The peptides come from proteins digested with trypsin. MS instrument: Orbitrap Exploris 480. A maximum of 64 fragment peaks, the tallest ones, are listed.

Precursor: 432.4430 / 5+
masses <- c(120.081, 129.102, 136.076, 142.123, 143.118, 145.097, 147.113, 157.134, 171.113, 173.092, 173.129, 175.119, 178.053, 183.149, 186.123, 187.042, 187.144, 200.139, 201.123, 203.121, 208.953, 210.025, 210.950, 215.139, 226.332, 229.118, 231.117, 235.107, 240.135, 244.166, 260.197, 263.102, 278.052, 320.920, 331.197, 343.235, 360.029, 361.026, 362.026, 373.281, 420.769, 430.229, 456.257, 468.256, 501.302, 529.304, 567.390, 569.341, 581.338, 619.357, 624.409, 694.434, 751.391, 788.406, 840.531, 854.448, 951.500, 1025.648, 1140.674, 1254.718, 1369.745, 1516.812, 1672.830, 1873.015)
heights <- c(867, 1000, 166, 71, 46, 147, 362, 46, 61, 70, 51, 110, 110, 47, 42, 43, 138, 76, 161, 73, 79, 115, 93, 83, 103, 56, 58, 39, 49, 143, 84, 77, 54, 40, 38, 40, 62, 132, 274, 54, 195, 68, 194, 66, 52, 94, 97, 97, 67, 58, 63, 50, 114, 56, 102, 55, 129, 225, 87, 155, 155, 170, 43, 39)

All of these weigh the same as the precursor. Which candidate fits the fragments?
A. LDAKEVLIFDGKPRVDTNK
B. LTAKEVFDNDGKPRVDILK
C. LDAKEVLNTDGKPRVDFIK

B, LTAKEVFDNDGKPRVDILK.

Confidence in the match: 0.99
Ions assigned:
| m/z | ion |
|---|---|
| 120.081 | Imm-F |
| 129.102 | y1-H2O+ |
| 147.113 | y1+ |
| 187.144 | y3++ |
| 215.139 | b2+ |
| 260.197 | y2+ |
| 373.281 | y3+ |
| 420.769 | y7++ |
| 430.229 | int. TAKE |
| 468.256 | int. PRVD |
| 581.338 | int. PRVDI |
| 840.531 | y7+ |
| 1025.648 | y9+ |
| 1140.674 | y10+ |
| 1254.718 | y11+ |
| 1369.745 | y12+ |
| 1516.812 | y13+ |
| 1873.015 | y16+ |